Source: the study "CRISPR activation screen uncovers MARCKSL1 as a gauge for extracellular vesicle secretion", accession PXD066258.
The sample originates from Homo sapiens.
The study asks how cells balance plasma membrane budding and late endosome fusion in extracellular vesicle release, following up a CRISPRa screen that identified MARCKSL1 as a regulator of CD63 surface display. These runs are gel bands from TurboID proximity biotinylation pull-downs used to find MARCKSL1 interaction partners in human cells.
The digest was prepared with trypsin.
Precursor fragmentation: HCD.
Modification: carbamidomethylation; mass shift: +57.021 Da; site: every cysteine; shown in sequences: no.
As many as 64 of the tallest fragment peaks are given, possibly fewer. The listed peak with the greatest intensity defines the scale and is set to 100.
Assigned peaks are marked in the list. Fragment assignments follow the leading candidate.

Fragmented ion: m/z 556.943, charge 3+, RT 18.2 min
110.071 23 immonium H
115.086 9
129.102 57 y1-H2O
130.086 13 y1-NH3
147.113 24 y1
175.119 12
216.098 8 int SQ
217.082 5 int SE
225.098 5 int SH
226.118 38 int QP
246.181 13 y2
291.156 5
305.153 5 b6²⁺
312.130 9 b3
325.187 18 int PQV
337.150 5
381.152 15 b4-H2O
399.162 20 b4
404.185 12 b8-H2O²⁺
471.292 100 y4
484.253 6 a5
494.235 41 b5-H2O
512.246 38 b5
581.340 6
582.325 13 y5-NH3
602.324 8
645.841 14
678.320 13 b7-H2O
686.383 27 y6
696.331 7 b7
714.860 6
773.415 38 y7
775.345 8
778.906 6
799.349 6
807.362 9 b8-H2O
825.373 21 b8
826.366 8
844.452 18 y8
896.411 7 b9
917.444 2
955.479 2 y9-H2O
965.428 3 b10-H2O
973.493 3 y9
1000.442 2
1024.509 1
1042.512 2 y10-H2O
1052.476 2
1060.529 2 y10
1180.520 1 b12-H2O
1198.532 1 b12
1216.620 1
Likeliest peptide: SSHSLPSEASSQPQVK (99%)
PTMs: none
Explained intensity: 86%
Cleavages seen: 11 of 15
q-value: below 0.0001
Protein: Synaptojanin-1 (SYNJ1, O43426)
Location: 1292-1307
Protein's organism: Homo sapiens
Measured neutral mass: 1667.807 Da